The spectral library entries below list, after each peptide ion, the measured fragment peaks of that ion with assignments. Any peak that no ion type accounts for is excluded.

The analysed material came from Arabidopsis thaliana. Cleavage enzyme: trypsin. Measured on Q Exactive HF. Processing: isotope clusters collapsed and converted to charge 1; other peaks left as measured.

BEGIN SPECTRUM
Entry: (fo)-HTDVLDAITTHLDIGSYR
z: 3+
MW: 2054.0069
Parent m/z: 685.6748
166.061;0.53 b1
175.120;0.28 y1
185.165;0.14 VL-CO internal
187.144;0.11 IT-CO internal
197.128;0.10 IT-H2O internal
213.161;0.11 VL internal
215.139;0.17 IT internal
239.115;0.22 a2
267.108;0.26 b2
300.156;0.09 LDA internal
364.124;0.10 b3-H2O
382.136;0.56 b3
463.190;0.10 b4-H2O
480.749;0.37 y8²⁺
482.237;0.22 y4
594.291;0.13 b5
595.322;0.54 y5
638.342;0.11 y11²⁺
691.297;0.12 b6-H2O
709.312;0.23 b6
710.345;0.84 y6
762.342;0.20 b7-H2O
780.342;0.40 b7
823.434;0.81 y7
875.425;0.10 b8-H2O
893.431;0.12 b8
960.491;0.58 y8
1061.538;0.65 y9
1162.585;1.00 y10
1214.582;0.22 b11-H2O
1232.588;0.11 b11
1346.706;0.55 y12
1442.693;0.20 b13-H2O
1461.735;0.50 y13
1574.817;0.76 y14
1673.897;0.26 y15
1788.914;0.61 y16
1889.955;0.39 y17
END SPECTRUM
Probability correct: 0.85